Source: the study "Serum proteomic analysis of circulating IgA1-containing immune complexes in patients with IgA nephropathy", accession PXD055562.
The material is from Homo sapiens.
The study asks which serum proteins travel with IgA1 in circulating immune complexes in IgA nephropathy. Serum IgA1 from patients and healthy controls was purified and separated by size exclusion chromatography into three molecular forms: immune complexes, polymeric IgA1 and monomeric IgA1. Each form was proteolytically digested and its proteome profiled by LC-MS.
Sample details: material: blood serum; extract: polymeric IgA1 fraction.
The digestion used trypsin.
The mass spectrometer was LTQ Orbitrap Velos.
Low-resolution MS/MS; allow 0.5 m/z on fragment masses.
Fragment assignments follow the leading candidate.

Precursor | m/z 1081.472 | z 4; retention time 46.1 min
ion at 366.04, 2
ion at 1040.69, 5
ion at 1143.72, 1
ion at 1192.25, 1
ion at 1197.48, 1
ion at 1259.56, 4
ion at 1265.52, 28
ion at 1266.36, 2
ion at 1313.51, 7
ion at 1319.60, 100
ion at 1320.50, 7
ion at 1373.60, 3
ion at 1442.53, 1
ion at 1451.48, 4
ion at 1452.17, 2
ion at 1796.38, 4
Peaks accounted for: [(1265.52, "y32-H2O(3+)"), (1313.51, "y10-H2O"), (1451.48, "y24(2+)")]
Top candidate: FESM[+15.9949]GDHGYYSMLGDFSKLNINSMHNREYYMAEVDR - 0.35; FESMGDHGYYSM[+15.9949]LGDFSKLNINSMHNREYYMAEVDR - 0.15; FESMGDHGYYSMLGDFSKLNINSMHNREYYM[+15.9949]AEVDR - 0.05; FESMGDHGYYSMLGDFSKLNINSM[+15.9949]HNREYYMAEVDR - 0.05; something else - 0.40